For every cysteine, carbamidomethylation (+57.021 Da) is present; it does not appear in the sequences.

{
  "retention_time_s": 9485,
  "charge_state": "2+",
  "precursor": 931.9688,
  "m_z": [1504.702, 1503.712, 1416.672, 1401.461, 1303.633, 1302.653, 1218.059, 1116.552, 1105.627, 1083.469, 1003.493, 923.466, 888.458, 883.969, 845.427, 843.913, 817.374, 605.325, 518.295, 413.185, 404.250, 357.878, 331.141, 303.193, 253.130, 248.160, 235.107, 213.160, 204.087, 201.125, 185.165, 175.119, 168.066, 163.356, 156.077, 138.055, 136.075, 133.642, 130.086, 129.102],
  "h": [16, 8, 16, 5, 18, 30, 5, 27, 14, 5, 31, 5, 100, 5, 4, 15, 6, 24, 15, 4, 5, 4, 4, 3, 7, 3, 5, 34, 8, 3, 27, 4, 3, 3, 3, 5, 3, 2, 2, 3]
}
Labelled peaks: 129.102 (y1-18), 130.086 (y1-17), 185.165 (a2), 201.125 (internal-VT), 213.160 (b2), 235.107 (internal-FS), 248.160 (y2), 331.141 (internal-WSG), 404.250 (y4), 518.295 (y6), 605.325 (y7), 817.374 (y16-17^2), 888.458 (y9), 1003.493 (y10), 1416.672 (y14), 1503.712 (y15)
Shortlist:
1) IVFSNGELDPWSGGGVTK, firm, 99%
Modified residues: none
Monoisotopic mass: 1861.9210 Da
Mass error: +1.1 ppm
Cleavages seen: 9 of 17
Source protein: Lysosomal Pro-X carboxypeptidase (PRCP, P42785)
Taxon: Homo sapiens
Precursor neutral mass: 1861.923 Da
Order taken from the database: I1-V2, N5-L8, P10-W11, G15-V16, T17-K18

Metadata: The sample was taken from Homo sapiens. Sample conditions: material: peripheral blood mononuclear cell nuclear extract; treatment: none (nuclear proteome); extract: nuclear extract, FASP digest; method: label-free, SAX fractionation; fraction: SAX pH 4. Which fragmentation method? HCD.